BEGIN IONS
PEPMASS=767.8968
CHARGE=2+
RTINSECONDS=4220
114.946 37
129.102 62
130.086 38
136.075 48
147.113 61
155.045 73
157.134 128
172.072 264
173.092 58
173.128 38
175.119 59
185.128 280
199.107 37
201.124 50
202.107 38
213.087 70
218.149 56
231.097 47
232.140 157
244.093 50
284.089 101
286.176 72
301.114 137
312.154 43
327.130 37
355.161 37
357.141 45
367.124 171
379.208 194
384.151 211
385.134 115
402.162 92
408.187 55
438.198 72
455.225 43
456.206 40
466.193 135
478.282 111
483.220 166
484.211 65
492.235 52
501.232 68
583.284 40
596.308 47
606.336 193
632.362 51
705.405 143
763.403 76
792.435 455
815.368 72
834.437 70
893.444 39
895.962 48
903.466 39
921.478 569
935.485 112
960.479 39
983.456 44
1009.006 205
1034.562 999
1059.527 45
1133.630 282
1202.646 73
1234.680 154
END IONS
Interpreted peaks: 175.119: y1 +R, 232.140: y2 +G, 379.208: y3 +F, 478.282: y4 +V, 606.336: y5 +Q, 705.405: y6 +V, 792.435: y7 +S, 921.478: y8 +E, 1034.562: y9 +L, 1133.630: y10 +V, 1234.680: y11 +T, 172.072: b2 +GN, 301.114: b3 +E, 402.162: b4 +T, 501.232: b5 +V, 903.466: y8-H2O, 155.045: b2-NH3, 284.089: b3-NH3, 384.151: b4-H2O, 385.134: b4-NH3, 483.220: b5-H2O, 596.308: b6-H2O, 173.128: int(TV-CO), 201.124: int(TV), 213.087: int(ET-H2O), 231.097: int(ET), 244.093: int(NE)
Leading candidate: GNETVLESVQVFGR 99%
Mods: none | Precursor mass error: +0.2 ppm | Bond coverage: 12 of 13 | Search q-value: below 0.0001 | From protein: 40S ribosomal protein S16 (Esi_0188_0002, D7FPA4) | Taxon: Ectocarpus siliculosus | Neutral mass: 1533.779 Da | Residues whose order the peaks leave open: G1-N2
Another precursor seems to contribute: IATPEGYRPDPAVTAMTEALAK (3+, m/z 768.06): 147.113: y1, 185.128: b2, 218.149: y2, 286.176: b3, 632.362: y6, 763.403: y7, 834.437: y8, 935.485: y9, 1202.646: y12

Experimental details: The sample was obtained from Ectocarpus siliculosus. Sample details: strain: Ec32; material: histones from isolated nuclei; extract: acid-extracted histones, SDS-PAGE gel band, protease digest. Peptides were generated by digestion with trypsin. The instrument was Q Exactive HF-X, and the fragmentation method was HCD.